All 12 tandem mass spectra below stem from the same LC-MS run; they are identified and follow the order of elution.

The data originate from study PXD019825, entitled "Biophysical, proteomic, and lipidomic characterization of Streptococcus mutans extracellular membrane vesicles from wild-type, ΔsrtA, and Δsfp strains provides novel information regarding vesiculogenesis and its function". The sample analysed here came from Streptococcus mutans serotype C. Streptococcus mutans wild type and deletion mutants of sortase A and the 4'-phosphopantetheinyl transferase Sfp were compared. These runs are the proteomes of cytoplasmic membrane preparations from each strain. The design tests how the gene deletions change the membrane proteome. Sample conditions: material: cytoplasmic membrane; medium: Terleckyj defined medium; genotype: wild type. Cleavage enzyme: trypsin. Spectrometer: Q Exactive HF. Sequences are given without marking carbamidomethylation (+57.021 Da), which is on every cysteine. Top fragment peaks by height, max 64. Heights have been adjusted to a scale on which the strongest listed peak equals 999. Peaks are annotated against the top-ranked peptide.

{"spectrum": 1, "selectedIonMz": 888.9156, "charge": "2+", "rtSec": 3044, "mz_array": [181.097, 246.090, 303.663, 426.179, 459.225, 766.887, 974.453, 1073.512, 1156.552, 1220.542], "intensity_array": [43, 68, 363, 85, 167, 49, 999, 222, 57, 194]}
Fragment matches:
246.090  b(2)
426.179  b(4)-H2O
459.225  internal PTIM[Oxidation]
974.453  y(9)
1073.512  y(10)
1156.552  y(11)-CH4SO
1220.542  y(11)
First choice: MNPTIM[Oxidation]VPGSEATQER - very likely, 90%
Chemical formula: C72H121N21O27S2
Monoisotopic mass: 1775.8182 Da
Matched intensity: 80%
From protein: Alpha/beta hydrolase (IGS65_008585, A0AAX1K294)
Residues: 43-58
Measured neutral mass: 1775.817 Da

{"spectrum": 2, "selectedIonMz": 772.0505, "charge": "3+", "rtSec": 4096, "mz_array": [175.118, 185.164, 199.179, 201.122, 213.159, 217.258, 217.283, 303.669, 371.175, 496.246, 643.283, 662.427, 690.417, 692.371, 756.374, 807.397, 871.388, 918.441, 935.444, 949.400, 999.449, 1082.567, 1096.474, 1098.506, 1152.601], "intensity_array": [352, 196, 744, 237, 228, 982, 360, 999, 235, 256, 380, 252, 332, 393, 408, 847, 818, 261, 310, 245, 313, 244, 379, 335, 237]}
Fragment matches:
175.118  y(1)
199.179  a(2)
496.246  y(4)
643.283  y(5)
662.427  a(6)
690.417  b(6)
692.371  y(6)-CH4SO
756.374  y(6)
807.397  y(7)-CH4SO
871.388  y(7)
935.444  y(8)-CH4SO
999.449  y(8)
1098.506  y(9)-CH4SO
1152.601  b(10)
First choice: LLVNHLYQGNYQDIM[Oxidation]TGYR - very likely, 90%
Chemical formula: C103H156N28O31S
Monoisotopic mass: 2313.1212 Da
Matched intensity: 58%
Measured neutral mass: 2313.130 Da

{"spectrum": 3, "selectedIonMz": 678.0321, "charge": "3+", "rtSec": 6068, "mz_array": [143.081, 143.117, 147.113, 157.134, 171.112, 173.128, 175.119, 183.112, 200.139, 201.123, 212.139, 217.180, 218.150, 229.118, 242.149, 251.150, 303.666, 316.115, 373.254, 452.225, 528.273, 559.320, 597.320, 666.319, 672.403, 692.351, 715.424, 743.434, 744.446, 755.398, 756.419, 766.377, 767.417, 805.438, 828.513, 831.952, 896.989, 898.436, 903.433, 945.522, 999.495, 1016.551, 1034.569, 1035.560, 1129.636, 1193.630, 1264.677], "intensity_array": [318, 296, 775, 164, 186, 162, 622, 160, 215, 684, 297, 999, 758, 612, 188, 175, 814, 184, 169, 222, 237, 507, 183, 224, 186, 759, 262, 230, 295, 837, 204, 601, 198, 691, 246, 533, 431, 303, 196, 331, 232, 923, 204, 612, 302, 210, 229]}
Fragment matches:
147.113  y(1)
200.139  y(2)-H2O
201.123  y(2)-NH3
212.139  b(2)-CH4SO
218.150  y(2)
242.149  internal AVA
316.115  internal AED
452.225  b(7)++
666.319  b(11)++
766.377  b(6)
805.438  y(15)++
903.433  b(7)
945.522  y(9)
999.495  b(8)-NH3
1016.551  y(10)
1129.636  y(11)
First choice: M[Oxidation]KFTELHLAEDILSAVAK - very likely, 90%
Chemical formula: C91H150N22O28S
Monoisotopic mass: 2031.0711 Da
Matched intensity: 38%
Measured neutral mass: 2031.074 Da

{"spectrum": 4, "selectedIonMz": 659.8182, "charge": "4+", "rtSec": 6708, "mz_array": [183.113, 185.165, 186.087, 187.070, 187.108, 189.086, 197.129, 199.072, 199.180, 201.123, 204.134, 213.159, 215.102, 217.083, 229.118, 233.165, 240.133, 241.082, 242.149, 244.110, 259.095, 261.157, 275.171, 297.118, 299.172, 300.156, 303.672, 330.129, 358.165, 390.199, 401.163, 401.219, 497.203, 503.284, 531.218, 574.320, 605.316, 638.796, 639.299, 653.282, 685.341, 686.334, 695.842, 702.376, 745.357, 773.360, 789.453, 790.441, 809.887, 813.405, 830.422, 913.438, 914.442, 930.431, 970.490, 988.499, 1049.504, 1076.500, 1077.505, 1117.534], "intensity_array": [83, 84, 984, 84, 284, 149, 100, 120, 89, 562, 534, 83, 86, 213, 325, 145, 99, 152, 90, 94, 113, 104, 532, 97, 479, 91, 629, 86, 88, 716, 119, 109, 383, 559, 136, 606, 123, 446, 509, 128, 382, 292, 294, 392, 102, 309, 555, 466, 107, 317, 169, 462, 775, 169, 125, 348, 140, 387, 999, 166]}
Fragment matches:
183.113  internal LS-H2O
186.087  b(2)
187.070  internal AD
187.108  y(2)-NH3
189.086  internal SE-CO
199.072  internal SE-H2O
201.123  internal LS
204.134  y(2)
215.102  internal DV
217.083  internal SE
229.118  internal DL
233.165  internal LF-CO
244.110  internal GW
261.157  internal LF
275.171  y(3)
299.172  b(3)
300.156  internal AID
330.129  internal DVD
390.199  y(4)
401.163  internal ADVD
503.284  y(5)
574.320  y(6)
685.341  y(7)-NH3
702.376  y(7)
773.360  b(7)-NH3
813.405  y(8)-NH3
830.422  y(8)
914.442  y(9)-NH3
970.490  y(10)-H2O
988.499  y(10)
1117.534  y(11)
First choice: ANLFTGWADVDLSEEGTQQAIDAGK - very likely, 90%
Chemical formula: C114H174N30O42
Monoisotopic mass: 2635.2402 Da
Matched intensity: 57%
From protein: 2,3-bisphosphoglycerate-dependent phosphoglycerate mutase (gpmA, P59161)
Residues: 17-41
Measured neutral mass: 2635.244 Da

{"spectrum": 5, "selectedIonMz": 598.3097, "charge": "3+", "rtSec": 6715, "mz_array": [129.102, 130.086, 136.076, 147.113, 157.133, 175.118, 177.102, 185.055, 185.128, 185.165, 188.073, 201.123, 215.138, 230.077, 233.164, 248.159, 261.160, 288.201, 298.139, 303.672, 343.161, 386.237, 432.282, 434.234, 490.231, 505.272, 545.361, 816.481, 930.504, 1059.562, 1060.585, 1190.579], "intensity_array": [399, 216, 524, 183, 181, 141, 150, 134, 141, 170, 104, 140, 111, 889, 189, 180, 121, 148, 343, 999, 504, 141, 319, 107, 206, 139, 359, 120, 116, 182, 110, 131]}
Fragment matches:
129.102  y(1)-H2O
130.086  y(1)-NH3
147.113  y(1)
230.077  b(2)
248.159  y(2)
343.161  b(3)
432.282  y(4)
490.231  b(4)
545.361  y(5)
816.481  y(8)
1059.562  y(10)
First choice: DNIFIMENGDVLALTK - near certain, 99%
Chemical formula: C79H129N19O26S
Monoisotopic mass: 1791.9077 Da
Matched intensity: 45%
From protein: Ribonuclease J (rnj, A0AAX1K145)
Residues: 413-428
Measured neutral mass: 1791.907 Da

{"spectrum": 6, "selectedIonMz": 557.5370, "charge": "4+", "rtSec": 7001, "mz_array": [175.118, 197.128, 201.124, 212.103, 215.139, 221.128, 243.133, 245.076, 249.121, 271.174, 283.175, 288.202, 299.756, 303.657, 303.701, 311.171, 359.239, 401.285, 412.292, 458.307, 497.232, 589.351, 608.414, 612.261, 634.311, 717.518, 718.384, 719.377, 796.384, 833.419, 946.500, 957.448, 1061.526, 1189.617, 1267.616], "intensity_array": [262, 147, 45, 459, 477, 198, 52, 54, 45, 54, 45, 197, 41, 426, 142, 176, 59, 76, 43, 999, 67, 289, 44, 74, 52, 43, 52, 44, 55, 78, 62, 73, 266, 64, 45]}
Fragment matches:
175.118  y(1)
212.103  internal PN
215.139  a(2)
243.133  b(2)
245.076  internal ED
271.174  y(2)-NH3
288.202  y(2)
311.171  internal PNV
401.285  y(3)
458.307  y(4)
497.232  internal PNVGE
589.351  y(5)
612.261  internal PNVGED
718.384  y(6)
833.419  y(7)
946.500  y(8)
1061.526  y(9)
1189.617  y(10)
First choice: EIPNVGEDALKDLDEMGIIR - near certain, 99%
Chemical formula: C95H159N25O34S
Monoisotopic mass: 2226.1202 Da
Matched intensity: 71%
From protein: DNA-directed RNA polymerase subunit beta (rpoB, Q8DS46)
Residues: 808-827
Measured neutral mass: 2226.119 Da

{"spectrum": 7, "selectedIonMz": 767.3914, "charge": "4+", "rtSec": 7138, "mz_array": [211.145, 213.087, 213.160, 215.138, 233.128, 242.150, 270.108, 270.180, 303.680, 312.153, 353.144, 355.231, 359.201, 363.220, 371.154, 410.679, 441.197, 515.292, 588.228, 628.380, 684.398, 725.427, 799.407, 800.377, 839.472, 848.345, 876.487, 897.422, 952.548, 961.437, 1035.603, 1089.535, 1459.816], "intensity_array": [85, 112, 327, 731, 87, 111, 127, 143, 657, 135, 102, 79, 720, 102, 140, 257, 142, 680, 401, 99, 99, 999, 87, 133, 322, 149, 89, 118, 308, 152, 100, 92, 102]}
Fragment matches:
211.145  internal LP
213.087  internal PD
213.160  b(2)
270.108  internal PDG
270.180  internal LGV
312.153  internal PVD
359.201  y(3)
363.220  y(7)++
371.154  internal PDGT
441.197  internal PVED
515.292  y(5)
588.228  internal PVEDM[Oxidation]
628.380  y(6)
725.427  y(7)
800.377  b(7)
839.472  y(8)
897.422  b(8)
952.548  y(9)
1459.816  y(14)-CH4SO
First choice: IVPVEDM[Oxidation]PYLPDGTPVDIM[Oxidation]LNPLGVPSR - very likely, 90%
Chemical formula: C137H220N32O43S2
Monoisotopic mass: 3065.5453 Da
Matched intensity: 65%
From protein: DNA-directed RNA polymerase subunit beta (rpoB, Q8DS46)
Residues: 934-961
Measured neutral mass: 3065.536 Da

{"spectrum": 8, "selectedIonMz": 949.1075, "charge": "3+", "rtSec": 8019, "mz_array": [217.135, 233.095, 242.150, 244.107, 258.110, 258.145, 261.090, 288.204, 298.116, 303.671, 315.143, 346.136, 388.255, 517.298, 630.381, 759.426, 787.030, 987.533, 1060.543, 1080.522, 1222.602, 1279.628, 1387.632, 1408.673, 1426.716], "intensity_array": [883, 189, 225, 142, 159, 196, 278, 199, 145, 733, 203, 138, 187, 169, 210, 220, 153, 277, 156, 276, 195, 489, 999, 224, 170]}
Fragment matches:
233.095  a(2)
258.145  y(2)-NH3
261.090  b(2)
315.143  internal AGW
388.255  y(3)
517.298  y(4)
630.381  y(5)
759.426  y(6)
987.533  y(8)
1279.628  y(10)
1408.673  y(11)
First choice: EMVWQSSFAGWQEYEDLELELQK - very likely, 90%
Chemical formula: C129H185N29O42S
Monoisotopic mass: 2844.2953 Da
Matched intensity: 37%
From protein: Trans-2-decenoyl-[acyl-carrier-protein] isomerase (fabM, Q8DSN0)
Residues: 215-237
Measured neutral mass: 2844.301 Da

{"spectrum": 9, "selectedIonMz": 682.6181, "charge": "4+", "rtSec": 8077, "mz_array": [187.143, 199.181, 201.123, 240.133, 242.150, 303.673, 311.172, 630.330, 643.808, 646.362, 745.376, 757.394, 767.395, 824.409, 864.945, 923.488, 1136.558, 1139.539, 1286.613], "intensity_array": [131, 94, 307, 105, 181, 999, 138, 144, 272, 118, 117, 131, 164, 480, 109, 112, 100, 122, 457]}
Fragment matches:
201.123  internal VT
242.150  b(2)
630.330  y(6)
643.808  y(12)++
757.394  b(7)-NH3
767.395  y(7)
824.409  y(8)
923.488  y(9)
1139.539  y(11)
1286.613  y(12)
First choice: LQTIFGNLLGVTAIFDTVGHANQAAR - very likely, 90%
Chemical formula: C122H195N35O36
Monoisotopic mass: 2726.4504 Da
Matched intensity: 55%
From protein: Chromosome partition protein Smc (smc, Q7ZAL0)
Residues: 613-638
Measured neutral mass: 2726.443 Da

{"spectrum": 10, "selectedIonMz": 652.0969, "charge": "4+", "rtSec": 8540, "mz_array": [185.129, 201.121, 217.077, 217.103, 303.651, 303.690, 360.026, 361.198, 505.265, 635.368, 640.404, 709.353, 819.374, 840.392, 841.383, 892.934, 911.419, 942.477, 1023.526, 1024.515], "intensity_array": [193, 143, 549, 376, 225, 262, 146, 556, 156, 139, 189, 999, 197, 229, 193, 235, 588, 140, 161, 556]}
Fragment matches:
185.129  b(2)
505.265  y(5)
709.353  y(7)
840.392  y(8)
942.477  b(9)
1024.515  y(10)
First choice: AIEGTEEVIKADLVLLAMGFTGAEK - very likely, 90%
Chemical formula: C116H193N27O38S
Monoisotopic mass: 2604.3721 Da
Matched intensity: 36%
From protein: Glutamate synthase subunit beta (IGS65_006030, A0AAX1K0D5)
Residues: 395-419
Measured neutral mass: 2604.358 Da

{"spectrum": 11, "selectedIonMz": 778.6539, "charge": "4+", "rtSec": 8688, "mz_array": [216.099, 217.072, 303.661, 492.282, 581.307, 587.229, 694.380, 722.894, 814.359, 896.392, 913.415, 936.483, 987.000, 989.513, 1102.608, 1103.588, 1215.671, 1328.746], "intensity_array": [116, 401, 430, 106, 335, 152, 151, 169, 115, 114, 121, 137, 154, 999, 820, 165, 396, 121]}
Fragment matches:
216.099  internal TN
581.307  y(5)
587.229  b(5)
694.380  y(6)
814.359  b(7)
896.392  b(8)-NH3
913.415  b(8)
936.483  y(17)++
987.000  y(18)++
989.513  y(9)
1102.608  y(10)
1215.671  y(11)
1328.746  y(12)
First choice: DNDELINVLLTNGQEDIIIGTHLGYSVR - very likely, 90%
Chemical formula: C135H219N37O47
Monoisotopic mass: 3110.5884 Da
Matched intensity: 75%
From protein: DNA gyrase subunit A (gyrA, A0A0D6A8N6)
Residues: 648-675
Measured neutral mass: 3110.586 Da

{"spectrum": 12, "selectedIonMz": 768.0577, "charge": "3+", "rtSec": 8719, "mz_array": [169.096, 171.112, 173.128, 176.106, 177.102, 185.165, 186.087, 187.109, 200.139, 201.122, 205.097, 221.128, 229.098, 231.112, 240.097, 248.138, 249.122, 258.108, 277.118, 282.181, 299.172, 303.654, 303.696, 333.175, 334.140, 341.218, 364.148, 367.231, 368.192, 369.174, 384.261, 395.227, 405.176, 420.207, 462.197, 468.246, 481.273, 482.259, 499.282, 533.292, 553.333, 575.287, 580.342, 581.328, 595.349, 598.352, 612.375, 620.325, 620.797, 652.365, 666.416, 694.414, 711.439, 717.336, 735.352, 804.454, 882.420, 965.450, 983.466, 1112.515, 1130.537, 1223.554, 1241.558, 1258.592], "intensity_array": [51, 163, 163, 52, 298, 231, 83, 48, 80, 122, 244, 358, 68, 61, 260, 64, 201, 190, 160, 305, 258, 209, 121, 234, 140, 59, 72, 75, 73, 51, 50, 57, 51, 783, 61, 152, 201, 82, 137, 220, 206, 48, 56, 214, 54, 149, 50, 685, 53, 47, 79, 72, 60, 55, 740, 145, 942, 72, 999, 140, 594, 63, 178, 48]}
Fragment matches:
169.096  b(2)-H2O
171.112  internal LG
173.128  internal SL-CO
177.102  internal GF-CO
186.087  internal AN
187.109  b(2)
201.122  internal SL
205.097  internal GF
221.128  internal FT-CO
231.112  internal FT-H2O
240.097  internal EQ-H2O
249.122  internal FT
258.108  internal EQ
277.118  internal FE
282.181  b(3)-H2O
299.172  internal LAN
333.175  y(3)
334.140  internal GFE
341.218  internal NLL
364.148  internal TFD
405.176  internal FEQ
420.207  y(4)
462.197  internal GFEQ
468.246  b(5)-NH3
533.292  y(5)
580.342  b(6)-H2O
581.328  b(6)-NH3
598.352  b(6)
620.325  y(6)
620.797  y(11)-H2O++
694.414  b(7)-NH3
711.439  b(7)
717.336  y(7)-H2O
735.352  y(7)
882.420  y(8)
965.450  y(9)-H2O
983.466  y(9)
1112.515  y(10)-H2O
1130.537  y(10)
1241.558  y(11)-NH3
1258.592  y(11)
First choice: VSLANLLGFEQFTFDSISGEK - near certain, 99%
Chemical formula: C105H160N24O34
Monoisotopic mass: 2301.1529 Da
Matched intensity: 81%
From protein: 3'-5' exonuclease DinG (dinG, A0AAX1K382)
Residues: 611-631
Measured neutral mass: 2301.151 Da